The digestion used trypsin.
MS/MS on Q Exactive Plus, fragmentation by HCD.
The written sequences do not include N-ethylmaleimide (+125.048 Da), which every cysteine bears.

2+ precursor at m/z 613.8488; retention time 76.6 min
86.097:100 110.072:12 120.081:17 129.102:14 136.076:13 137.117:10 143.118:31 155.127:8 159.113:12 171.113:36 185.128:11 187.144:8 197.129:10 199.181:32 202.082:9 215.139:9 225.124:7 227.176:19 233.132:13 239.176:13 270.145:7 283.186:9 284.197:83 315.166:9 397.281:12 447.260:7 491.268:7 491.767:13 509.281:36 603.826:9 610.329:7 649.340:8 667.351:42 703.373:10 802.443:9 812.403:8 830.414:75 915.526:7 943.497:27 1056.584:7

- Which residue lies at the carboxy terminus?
  Lysine, written K.

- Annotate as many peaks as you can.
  [(155.127, "y1"), (283.186, "y2"), (509.281, "y4"), (610.329, "y5"), (667.351, "y6"), (830.414, "y7"), (943.497, "y8"), (1056.584, "y9"), (171.113, "b2"), (284.197, "b3"), (397.281, "b4"), (137.117, "y1-H2O"), (491.268, "y4-H2O"), (649.340, "y6-H2O"), (812.403, "y7-H2O"), (143.118, "a2"), (199.181, "IL-CO internal"), (227.176, "IL internal"), (447.260, "LLYG internal"), (86.097, "immonium L/I"), (136.076, "immonium Y")]

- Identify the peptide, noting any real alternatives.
    GILLYGTPEQK[+8.0142] [0.99]

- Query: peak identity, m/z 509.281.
  m/z 509.281 represents y4, namely the last 4 residues (PEQK), charge 1+.

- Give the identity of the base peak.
  m/z 86.097 corresponds to immonium L/I, i.e. the immonium ion of leucine or isoleucine.

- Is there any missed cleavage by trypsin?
  None were missed.